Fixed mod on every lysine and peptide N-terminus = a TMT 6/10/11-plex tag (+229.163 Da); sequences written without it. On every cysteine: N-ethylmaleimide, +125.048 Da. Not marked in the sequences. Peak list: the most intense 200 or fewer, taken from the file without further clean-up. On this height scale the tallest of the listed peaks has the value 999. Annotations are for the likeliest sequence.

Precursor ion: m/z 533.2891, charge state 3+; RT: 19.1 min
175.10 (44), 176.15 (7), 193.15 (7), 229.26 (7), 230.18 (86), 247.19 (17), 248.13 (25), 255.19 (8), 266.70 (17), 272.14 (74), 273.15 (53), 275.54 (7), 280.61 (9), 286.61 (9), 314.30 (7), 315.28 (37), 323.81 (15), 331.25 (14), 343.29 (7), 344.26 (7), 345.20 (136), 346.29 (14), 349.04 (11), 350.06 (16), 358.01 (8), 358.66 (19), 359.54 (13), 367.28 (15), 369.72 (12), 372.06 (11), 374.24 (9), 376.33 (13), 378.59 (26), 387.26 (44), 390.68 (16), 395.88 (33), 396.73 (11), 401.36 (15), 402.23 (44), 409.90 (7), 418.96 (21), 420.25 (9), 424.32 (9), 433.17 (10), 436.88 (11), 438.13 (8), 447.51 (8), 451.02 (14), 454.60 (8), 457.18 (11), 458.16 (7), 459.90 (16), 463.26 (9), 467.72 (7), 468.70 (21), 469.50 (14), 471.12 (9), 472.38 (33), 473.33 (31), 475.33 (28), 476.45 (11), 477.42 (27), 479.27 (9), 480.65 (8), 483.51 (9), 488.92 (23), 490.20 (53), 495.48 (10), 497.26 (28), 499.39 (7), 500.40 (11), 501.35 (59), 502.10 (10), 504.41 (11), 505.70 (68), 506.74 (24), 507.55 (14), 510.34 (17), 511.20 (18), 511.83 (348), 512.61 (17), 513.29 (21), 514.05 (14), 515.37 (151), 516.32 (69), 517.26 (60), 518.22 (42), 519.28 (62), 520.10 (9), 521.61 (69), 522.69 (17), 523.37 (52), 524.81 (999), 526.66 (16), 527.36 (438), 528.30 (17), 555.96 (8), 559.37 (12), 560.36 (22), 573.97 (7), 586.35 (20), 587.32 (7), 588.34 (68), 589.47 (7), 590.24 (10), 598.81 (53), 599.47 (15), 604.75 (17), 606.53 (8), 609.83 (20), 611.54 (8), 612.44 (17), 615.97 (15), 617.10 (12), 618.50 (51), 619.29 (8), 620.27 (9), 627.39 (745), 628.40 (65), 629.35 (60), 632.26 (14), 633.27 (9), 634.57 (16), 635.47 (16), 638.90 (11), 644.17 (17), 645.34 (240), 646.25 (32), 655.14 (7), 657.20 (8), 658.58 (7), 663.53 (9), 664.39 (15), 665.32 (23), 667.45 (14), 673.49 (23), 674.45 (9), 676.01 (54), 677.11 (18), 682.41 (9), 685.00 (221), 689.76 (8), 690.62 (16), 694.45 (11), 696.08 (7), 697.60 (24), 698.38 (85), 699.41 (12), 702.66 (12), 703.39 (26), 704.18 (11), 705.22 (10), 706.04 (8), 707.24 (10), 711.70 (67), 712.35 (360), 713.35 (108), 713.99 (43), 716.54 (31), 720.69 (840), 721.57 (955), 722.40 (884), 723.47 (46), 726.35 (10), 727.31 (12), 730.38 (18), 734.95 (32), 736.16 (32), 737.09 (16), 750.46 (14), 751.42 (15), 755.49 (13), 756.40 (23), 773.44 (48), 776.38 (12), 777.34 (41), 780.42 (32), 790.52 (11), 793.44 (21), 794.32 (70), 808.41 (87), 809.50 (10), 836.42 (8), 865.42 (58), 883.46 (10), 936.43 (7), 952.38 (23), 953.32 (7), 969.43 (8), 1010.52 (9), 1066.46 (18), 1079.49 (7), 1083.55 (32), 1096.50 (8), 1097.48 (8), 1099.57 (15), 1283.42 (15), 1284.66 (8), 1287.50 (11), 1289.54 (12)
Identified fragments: 175.10 (y1), 345.20 (b1), 402.23 (b2), 515.37 (y2-17), 516.32 (y2-17 iso1), 524.81 (b8-18^2), 527.36 (precursor-18^3), 560.36 (a3), 588.34 (b3), 589.47 (b3 iso1), 598.81 (y8^2), 627.39 (y9^2), 645.34 (b4), 646.25 (b4 iso1), 712.35 (b9^2), 808.41 (b5), 809.50 (b5 iso1), 865.42 (b6), 952.38 (b7), 953.32 (b7 iso1)
Likeliest peptide: DGWGYGSNKR (0.99)
Modifications: only the fixed ones; Chemical formula: C65[13C]8H110N18[15N]2O20; Theoretical neutral mass: 1596.8414 Da; Error: +2.5 ppm; Matched intensity: 34%; Bonds covered: 8 of 9; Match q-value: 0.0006; From protein: Scaffold attachment factor B1 (Safb, D3YXK2); Residues the ladder does not order: N8-K9

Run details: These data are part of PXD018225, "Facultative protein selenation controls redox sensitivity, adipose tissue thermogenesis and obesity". organism=Mus musculus. Digested with trypsin. The instrument was LTQ Orbitrap Velos, and the fragmentation method was CID. Fragment masses are of low resolution, good to about 0.5 m/z.